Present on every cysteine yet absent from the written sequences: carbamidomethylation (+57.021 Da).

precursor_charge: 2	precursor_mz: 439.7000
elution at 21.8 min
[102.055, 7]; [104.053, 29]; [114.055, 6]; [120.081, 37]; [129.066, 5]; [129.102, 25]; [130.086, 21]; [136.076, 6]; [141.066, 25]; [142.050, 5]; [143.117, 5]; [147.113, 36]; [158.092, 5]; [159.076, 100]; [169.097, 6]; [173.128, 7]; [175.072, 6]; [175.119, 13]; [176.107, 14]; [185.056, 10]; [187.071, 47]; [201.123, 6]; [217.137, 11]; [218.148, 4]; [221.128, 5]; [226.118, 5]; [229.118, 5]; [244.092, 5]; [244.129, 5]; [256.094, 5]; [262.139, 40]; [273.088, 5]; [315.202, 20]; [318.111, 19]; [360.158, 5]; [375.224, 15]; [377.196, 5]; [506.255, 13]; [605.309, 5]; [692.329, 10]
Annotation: 147.113 is y1 +K, 262.139 is y2 +D, 375.224 is y3 +I, 692.329 is y6 +GEM, 187.071 is b2 +N[Deamidated]A, 244.092 is b3 +G, 129.102 is y1-H2O, 130.086 is y1-NH3, 244.129 is y2-H2O, 159.076 is a2, 129.066 is internal AG, 201.123 is internal ID-CO, 229.118 is internal ID, 318.111 is internal GEM, 360.158 is internal MID, 102.055 is immonium E, 104.053 is immonium M
Proposed sequence: N[Deamidated]AGEMIDK [very high, 98%]
Elemental formula: C35H59N9O15S; Backbone bonds with an ion: 5 of 7; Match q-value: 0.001; Taxon: Drosophila melanogaster; Stretches of unproven order: N1-A2, E4-M5

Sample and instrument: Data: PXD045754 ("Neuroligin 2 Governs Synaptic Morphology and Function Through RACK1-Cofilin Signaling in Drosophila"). Taxon: Drosophila melanogaster. Sample conditions: extract: affinity pull-down. Digested with trypsin. Data were collected with HCD fragmentation on Q Exactive.